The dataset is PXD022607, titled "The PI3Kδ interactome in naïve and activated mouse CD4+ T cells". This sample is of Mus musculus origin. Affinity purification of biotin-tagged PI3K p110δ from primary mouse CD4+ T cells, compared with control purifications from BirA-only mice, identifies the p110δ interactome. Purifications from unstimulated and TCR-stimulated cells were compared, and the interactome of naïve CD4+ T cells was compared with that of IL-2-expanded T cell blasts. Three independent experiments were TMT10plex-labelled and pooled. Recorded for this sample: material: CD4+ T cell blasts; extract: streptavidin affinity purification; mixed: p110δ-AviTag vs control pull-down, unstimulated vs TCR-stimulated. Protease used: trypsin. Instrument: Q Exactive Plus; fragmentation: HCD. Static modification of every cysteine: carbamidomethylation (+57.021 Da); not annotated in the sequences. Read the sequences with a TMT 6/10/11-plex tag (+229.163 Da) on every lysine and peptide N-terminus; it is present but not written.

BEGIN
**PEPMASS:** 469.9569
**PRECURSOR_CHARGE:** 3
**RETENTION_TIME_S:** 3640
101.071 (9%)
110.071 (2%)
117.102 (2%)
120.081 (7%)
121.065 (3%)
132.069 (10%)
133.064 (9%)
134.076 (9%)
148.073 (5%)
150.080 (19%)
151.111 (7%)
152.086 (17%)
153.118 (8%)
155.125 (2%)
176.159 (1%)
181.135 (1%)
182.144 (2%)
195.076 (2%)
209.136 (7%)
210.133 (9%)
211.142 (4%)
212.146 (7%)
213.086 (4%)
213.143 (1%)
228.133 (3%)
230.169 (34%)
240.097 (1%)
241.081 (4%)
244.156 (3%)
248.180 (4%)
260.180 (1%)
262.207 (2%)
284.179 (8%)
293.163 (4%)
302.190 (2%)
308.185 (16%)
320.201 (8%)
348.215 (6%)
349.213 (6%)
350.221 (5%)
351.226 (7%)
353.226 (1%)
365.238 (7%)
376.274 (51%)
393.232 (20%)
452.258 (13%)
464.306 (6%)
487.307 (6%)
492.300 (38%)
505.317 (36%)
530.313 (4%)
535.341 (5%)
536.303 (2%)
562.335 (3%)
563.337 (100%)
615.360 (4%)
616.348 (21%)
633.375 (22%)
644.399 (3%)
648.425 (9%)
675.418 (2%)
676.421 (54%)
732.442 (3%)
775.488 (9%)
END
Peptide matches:
#1 YVALVQEK (prob. 95%)
Modifications: only the fixed ones | Formula: C60[13C]8H112N12[15N]2O17 | Mass error: -3.6 ppm | Cleavages seen: 7 of 7 | Stretches of unproven order: none
Explained peaks: 101.071 = immonium Q, 228.133 = internal VQ, 230.169 = tag ion, 244.156 = y2-H2O++, 308.185 = y3-H2O++, 365.238 = a1+, 376.274 = y1+, 393.232 = b1+, 464.306 = a2+, 487.307 = y2-H2O+, 492.300 = b2+, 505.317 = y2+, 535.341 = a3+, 563.337 = b3+, 615.360 = y3-H2O+, 616.348 = y3-NH3+, 633.375 = y3+, 648.425 = a4+, 676.421 = b4+, 732.442 = y4+, 775.488 = b5+